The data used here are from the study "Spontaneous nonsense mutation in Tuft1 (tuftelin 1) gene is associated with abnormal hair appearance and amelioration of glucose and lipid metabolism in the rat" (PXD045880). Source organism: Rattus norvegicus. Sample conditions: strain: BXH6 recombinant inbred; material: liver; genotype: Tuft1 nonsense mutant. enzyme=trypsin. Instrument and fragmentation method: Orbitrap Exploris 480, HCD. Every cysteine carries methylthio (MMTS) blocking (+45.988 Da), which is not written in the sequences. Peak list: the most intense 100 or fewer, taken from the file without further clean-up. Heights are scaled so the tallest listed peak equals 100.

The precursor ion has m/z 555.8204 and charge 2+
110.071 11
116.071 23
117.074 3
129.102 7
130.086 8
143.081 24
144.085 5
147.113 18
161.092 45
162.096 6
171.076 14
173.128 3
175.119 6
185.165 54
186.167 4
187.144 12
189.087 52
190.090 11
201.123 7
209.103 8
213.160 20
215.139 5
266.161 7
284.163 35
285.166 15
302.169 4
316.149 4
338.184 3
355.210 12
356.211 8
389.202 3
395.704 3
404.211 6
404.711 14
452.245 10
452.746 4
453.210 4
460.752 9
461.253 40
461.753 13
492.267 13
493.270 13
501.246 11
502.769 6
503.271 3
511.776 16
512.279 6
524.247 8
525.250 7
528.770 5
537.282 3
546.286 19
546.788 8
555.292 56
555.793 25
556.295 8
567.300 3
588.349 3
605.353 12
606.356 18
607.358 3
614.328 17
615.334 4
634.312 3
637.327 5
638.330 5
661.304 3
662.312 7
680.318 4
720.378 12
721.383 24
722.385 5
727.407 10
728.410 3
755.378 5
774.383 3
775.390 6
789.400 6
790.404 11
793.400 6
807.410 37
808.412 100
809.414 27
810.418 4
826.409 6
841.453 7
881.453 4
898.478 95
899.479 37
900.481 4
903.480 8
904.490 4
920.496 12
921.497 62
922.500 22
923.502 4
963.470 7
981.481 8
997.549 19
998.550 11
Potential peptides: {"IVGNLLYYR": 0.99}
Mods: none
Molecular formula: C53H83N13O13
Theoretical neutral mass: 1109.6233 Da
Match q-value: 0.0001
Protein: IQ motif containing GTPase activating protein 2 (Iqgap2, A0A8I6AM38)
Protein positions: 1099-1107
Organism: Rattus norvegicus
Neutral mass: 1109.626 Da
Ions assigned:
y1: 175.119
a2: 185.165
a2 13C: 186.167
b2: 213.160
y2: 338.184
y3: 501.246
y4: 614.328
y4 13C: 615.334
y5: 727.407
y5 13C: 728.410
y6: 841.453
y7-17: 881.453
y7: 898.478
y7 13C: 899.479
y7 13C2: 900.481
y8: 997.549
y8 13C: 998.550